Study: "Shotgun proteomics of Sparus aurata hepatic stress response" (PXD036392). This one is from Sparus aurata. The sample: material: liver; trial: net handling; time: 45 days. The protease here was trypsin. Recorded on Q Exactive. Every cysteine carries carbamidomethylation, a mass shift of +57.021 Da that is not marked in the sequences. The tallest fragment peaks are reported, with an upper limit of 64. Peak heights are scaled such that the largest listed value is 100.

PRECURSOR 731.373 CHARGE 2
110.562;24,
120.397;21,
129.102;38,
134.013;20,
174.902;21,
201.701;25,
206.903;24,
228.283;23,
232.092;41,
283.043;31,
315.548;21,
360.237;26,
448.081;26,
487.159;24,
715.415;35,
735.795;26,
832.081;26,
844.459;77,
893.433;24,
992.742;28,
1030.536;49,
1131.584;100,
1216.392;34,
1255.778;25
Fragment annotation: 360.24 [y3 +GKR]; 715.42 [y6 +NLQ]; 844.46 [y7 +E]; 1030.54 [y8 +W]; 1131.58 [y9 +T]; 232.09 [b3 +SSG]
Possible identities:
1. SSGVTWENLQGKR (0.99)
PTMs: none; Calculated monoisotopic mass: 1460.7372 Da; Intensity explained: 42%; Bond coverage: 6 of 12; Precursor neutral mass: 1460.731 Da; Order not shown by the fragments: S1-G3, N8-Q10, G11-R13